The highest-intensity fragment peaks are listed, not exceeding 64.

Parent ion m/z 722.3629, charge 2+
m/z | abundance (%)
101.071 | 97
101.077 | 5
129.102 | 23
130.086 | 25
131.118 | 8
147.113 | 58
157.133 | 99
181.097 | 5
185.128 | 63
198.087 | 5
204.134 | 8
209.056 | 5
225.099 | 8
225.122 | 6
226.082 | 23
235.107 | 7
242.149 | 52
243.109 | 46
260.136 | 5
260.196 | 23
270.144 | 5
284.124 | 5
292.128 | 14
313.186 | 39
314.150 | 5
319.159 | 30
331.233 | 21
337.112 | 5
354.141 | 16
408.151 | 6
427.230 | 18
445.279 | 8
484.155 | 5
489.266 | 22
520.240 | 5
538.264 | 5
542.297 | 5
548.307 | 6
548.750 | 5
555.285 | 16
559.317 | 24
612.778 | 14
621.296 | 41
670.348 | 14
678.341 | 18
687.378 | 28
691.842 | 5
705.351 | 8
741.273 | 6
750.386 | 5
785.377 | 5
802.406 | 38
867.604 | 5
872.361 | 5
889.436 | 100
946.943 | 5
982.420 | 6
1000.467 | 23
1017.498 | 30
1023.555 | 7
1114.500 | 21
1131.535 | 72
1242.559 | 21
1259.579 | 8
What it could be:
#1 ALQNQSDQNNAIK (99%)
Modified residues: none
Formula: C58H98N20O23
Backbone bonds with an ion: 11 of 12
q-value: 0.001
Neutral mass: 1442.711 Da
Residues the ladder does not order: A1-L2
Annotation: 147.113 (y1), 260.196 (y2), 331.233 (y3), 445.279 (y4), 559.317 (y5), 687.378 (y6), 802.406 (y7), 889.436 (y8), 1017.498 (y9), 1131.535 (y10), 185.128 (b2), 313.186 (b3), 427.230 (b4), 555.285 (b5), 129.102 (y1-H2O), 130.086 (y1-NH3), 542.297 (y5-NH3), 670.348 (y6-NH3), 785.377 (y7-NH3), 1000.467 (y9-NH3), 1114.500 (y10-NH3), 1242.559 (y11-NH3), 621.296 (y11-H2O(2+)), 538.264 (b5-NH3), 982.420 (b9-NH3), 157.133 (a2), 242.149 (int(LQ)), 243.109 (int(QN)), 101.071 (imm(Q))

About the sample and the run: Recorded for this sample: organism: Helicobacter pylori. The peptides come from proteins digested with trypsin.